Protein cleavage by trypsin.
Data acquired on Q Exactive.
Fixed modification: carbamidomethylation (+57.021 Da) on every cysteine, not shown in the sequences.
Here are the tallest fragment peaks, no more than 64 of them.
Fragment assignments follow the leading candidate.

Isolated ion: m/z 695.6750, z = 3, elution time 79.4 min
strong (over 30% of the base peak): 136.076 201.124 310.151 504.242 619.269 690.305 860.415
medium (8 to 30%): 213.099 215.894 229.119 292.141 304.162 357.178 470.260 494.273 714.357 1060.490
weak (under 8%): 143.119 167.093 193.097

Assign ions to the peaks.
304.16 [y2 +ER], 504.24 [y4 +AE], 619.27 [y5 +D], 690.31 [y6 +A], 860.42 [y8 +GL], 1060.49 [y10 +AE], 229.12 [b2 +DL], 357.18 [b3 +Q], 470.26 [b4 +L], 201.12 [a2]

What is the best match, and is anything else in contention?
DLQLQVQAEAEGLADAEER - almost certain

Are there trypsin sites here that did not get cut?
None present.

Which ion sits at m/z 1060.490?
The signal at m/z 1060.490 is annotated y10: the last 10 residues (AEGLADAEER), charge 1+.